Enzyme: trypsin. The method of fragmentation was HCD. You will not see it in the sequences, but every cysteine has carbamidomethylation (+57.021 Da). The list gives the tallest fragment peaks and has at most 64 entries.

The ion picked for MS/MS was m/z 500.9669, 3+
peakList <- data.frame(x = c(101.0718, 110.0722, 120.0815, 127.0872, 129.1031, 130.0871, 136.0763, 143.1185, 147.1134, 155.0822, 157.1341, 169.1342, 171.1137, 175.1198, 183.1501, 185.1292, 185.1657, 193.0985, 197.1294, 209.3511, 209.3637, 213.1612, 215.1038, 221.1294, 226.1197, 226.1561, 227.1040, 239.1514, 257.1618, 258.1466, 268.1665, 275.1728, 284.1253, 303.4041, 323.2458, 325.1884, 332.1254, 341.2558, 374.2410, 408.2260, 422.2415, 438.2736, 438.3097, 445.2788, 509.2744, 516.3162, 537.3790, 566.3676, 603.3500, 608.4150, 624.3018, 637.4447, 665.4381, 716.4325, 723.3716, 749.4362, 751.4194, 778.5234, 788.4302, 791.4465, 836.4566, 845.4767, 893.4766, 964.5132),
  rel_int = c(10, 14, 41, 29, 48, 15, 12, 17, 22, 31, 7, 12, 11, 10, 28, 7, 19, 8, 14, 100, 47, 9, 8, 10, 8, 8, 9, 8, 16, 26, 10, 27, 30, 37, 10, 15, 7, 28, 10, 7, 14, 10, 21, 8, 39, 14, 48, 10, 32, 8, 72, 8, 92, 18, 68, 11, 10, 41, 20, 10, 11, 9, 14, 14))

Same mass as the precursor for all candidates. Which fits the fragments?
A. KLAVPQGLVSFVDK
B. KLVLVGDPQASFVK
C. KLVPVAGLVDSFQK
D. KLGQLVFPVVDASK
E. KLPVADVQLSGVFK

C.

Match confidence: near certain
Peak annotations: b7 = 665.4381; y5 = 624.3018; y6 = 723.3716; b5 = 537.3790; y1-H2O = 129.1031; imm. F = 120.0815; b8 = 778.5234; y4 = 509.2744; b3 = 341.2558; y2 = 275.1728; y2-NH3 = 258.1466; y1 = 147.1134; b4 = 438.3097; int. LV-CO = 185.1657; int. VA-CO = 143.1185; y2-H2O = 257.1618; y1-NH3 = 130.0871; int. PVAG = 325.1884; y3 = 422.2415; int. VP = 197.1294; y8 = 893.4766; y9 = 964.5132; int. VP-CO = 169.1342; int. VA = 171.1137; y7 = 836.4566; b3-H2O = 323.2458; int. PVA = 268.1665; int. PVAGL = 438.2736; imm. Q = 101.0718; int. LV = 213.1612; int. VD = 215.1038; b6 = 608.4150; a7 = 637.4447